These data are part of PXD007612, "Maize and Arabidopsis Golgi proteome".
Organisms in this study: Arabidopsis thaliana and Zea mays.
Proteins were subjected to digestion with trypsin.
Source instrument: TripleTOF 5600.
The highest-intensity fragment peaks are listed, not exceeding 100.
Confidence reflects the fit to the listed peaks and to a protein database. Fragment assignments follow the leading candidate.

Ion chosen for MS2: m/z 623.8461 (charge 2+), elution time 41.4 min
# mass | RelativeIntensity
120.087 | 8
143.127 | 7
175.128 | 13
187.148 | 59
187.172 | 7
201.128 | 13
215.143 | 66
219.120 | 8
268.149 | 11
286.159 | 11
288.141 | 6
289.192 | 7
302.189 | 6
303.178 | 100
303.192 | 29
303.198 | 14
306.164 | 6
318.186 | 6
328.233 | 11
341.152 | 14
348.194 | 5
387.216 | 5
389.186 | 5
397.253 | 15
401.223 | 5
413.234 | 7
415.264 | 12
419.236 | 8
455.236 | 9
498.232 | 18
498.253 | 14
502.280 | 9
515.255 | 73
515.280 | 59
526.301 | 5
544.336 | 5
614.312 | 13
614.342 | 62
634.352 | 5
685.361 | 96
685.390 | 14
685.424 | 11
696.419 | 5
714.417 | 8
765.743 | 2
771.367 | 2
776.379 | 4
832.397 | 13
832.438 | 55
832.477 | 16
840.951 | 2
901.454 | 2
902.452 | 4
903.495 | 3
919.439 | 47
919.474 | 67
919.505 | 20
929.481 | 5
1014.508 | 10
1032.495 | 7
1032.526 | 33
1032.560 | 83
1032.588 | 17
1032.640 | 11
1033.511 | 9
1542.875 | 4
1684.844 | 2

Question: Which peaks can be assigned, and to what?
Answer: y1 +R = 175.13 | y2 +Q = 303.18 | y4 +PD = 515.26 | y5 +V = 614.31 | y6 +A = 685.36 | y7 +F = 832.44 | y8 +S = 919.47 | y9 +L = 1032.56 | b2 +TI = 215.14 | b3 +L = 328.23 | b4 +S = 415.26 | y2-NH3 = 286.16 | y4-NH3 = 498.23 | y8-H2O = 901.45 | y8-NH3 = 902.45 | y9-H2O = 1014.51 | b4-H2O = 397.25 | b5-H2O = 544.34 | b7-H2O = 714.42 | a2 = 187.15 | int LS = 201.13 | int FAV = 318.19 | int PDQ = 341.15 | int LSF = 348.19 | int LSFA = 419.24

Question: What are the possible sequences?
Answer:
  TILSFAVPDQR 0.99

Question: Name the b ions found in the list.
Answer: b2, b3 and b4.

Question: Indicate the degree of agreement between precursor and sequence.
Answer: Taking 623.8431 as the calculated m/z, the error equals +4.7 ppm.